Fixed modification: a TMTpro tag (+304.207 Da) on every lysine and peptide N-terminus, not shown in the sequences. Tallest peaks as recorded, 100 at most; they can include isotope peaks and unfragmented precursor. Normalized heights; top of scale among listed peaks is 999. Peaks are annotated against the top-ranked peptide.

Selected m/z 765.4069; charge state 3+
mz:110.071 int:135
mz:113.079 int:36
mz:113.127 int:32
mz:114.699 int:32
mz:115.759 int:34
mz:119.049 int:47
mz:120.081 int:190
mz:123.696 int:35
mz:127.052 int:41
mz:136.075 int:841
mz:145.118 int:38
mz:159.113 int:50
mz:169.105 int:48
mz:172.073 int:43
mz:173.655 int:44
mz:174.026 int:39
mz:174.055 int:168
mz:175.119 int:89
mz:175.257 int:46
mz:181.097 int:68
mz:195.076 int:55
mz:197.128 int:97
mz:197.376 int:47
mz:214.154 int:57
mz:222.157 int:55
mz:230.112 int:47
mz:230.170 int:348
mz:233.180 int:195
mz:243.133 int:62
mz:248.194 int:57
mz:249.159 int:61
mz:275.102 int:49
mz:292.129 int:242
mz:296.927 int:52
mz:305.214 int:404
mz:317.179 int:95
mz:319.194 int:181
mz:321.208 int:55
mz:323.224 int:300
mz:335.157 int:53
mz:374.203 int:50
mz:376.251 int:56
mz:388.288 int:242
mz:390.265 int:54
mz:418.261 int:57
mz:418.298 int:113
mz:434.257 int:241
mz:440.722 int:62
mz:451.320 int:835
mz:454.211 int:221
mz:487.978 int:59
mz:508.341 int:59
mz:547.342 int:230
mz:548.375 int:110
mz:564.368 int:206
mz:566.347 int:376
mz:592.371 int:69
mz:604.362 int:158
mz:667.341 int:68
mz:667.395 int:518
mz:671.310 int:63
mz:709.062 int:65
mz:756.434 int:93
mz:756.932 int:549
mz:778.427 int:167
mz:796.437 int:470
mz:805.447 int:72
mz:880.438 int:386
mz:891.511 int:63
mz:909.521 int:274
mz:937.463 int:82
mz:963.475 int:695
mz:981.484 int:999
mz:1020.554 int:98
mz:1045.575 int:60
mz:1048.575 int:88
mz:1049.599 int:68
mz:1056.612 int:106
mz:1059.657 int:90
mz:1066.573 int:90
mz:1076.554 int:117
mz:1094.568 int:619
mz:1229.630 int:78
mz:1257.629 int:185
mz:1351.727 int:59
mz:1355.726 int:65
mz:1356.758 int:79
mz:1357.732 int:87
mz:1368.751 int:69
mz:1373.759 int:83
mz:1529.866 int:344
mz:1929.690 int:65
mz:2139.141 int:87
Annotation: 451.32 -> y1+ +K | 566.35 -> y2+ +D | 667.40 -> y3+ +T | 796.44 -> y4+ +E | 909.52 -> y5+ +L | 434.26 -> b1+ +E | 547.34 -> b2+ +L | 880.44 -> b4+ +W[Dioxidation]D | 981.48 -> b5+ +T | 1094.57 -> b6+ +L | 1257.63 -> b7+ +Y | 778.43 -> y4-H2O+ | 891.51 -> y5-H2O+ | 1020.55 -> y6-NH3+ | 963.48 -> b5-H2O+ | 1076.55 -> b6-H2O+ | 1066.57 -> a6+ | 1229.63 -> a7+ | 243.13 -> int LE | 292.13 -> int YQ | 136.08 -> imm. Y | 305.21 -> intact tag
Leading candidate: ELW[Dioxidation]DTLYQLETDK (prob. 0.90)
Modified residues: dioxidation on W3 | Monoisotopic mass: 2293.1975 Da | Precursor error: +0.6 ppm | Cleavages seen: 11 of 12 | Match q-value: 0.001 | Measured neutral mass: 2293.199 Da

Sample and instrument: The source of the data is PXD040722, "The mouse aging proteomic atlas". Origin (species): Mus musculus. Experimental condition: strain: C57BL/6J; genotype: wild type; mixed in run: ages 6, 15, 24 and 30 months. The digesting enzyme was trypsin. The data come from Orbitrap Fusion Lumos.